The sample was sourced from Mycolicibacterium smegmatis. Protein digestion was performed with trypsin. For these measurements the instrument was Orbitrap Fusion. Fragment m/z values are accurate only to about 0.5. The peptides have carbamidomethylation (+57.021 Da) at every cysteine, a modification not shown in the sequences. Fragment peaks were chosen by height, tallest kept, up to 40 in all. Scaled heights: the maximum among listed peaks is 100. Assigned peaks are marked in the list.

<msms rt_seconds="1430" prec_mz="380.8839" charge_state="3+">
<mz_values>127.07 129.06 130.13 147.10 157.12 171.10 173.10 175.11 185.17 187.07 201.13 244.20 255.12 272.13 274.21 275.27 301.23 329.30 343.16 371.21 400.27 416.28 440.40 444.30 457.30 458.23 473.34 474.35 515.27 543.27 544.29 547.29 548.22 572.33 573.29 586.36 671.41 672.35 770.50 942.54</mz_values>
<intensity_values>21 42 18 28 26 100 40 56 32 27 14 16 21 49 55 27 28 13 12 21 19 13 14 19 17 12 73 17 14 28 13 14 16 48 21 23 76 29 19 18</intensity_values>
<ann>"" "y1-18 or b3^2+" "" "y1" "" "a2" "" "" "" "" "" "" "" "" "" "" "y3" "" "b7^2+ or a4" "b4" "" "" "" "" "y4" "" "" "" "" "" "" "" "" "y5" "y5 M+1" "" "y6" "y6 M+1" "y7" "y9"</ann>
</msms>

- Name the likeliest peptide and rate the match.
  VVGDVVDRPGK (prob. 99%)